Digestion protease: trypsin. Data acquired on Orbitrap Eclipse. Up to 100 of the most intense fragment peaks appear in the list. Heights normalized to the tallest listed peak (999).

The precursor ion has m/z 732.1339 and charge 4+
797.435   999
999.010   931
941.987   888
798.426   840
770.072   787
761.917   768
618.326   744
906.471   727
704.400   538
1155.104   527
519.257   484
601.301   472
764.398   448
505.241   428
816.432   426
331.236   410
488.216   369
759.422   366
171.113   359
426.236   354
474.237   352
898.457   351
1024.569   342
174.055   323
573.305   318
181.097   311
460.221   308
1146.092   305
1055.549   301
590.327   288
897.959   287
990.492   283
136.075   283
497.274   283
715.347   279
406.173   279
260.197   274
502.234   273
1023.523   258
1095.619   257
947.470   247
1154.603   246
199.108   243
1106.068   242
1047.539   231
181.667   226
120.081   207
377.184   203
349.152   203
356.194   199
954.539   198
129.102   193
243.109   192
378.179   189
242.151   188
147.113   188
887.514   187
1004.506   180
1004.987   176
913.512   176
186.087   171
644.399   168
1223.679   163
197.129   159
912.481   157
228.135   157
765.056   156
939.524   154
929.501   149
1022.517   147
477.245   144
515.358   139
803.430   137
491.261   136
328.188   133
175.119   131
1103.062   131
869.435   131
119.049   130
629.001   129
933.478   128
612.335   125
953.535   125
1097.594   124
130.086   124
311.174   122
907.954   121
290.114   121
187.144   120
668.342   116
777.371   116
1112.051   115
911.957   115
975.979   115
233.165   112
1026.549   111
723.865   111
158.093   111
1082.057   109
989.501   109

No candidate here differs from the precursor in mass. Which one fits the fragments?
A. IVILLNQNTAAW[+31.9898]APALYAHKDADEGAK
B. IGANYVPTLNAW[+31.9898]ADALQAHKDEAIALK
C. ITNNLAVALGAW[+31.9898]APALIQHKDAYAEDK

B
Matched b and y ions per candidate: 1 for A, 28 for B and 2 for C.

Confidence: very likely
Explained peaks:
129.102	y1-H2O
130.086	y1-NH3
136.075	Y immonium
147.113	y1
158.093	internal-AN-CO
171.113	b2
181.097	internal-PT-H2O
186.087	internal-AN
197.129	internal-VP
199.108	internal-PT
228.135	internal-LN
242.151	b3
243.109	internal-GAN
260.197	y2
290.114	internal-AW[+31.9898]
331.236	y3
349.152	internal-ANY
356.194	b4
377.184	internal-NYV
406.173	internal-GANY
426.236	internal-PTLN
474.237	internal-NYVP
491.261	a5
497.274	internal-PTLNA
502.234	b5-NH3
515.358	y5
519.257	b5
590.327	a6
601.301	b6-NH3
612.335	y11 2+
618.326	b6
644.399	y6
704.400	y13 2+
715.347	internal-PTLNAW[+31.9898]
759.422	y7
761.917	y14 2+
770.072	y21 3+
797.435	y15 2+
816.432	b8
887.514	y8
897.959	y16-NH3 2+
898.457	y16-NH3 2+ M+1
906.471	y16 2+
912.481	b9-NH3
929.501	b9
933.478	y17-NH3 2+
941.987	y17 2+
990.492	y18-NH3 2+
999.010	y18 2+
1024.569	y9
1055.549	y19 2+
1095.619	y10
1106.068	y20 2+
1146.092	y21-NH3 2+
1154.603	y21 2+
1155.104	y21 2+ M+1
1223.679	y11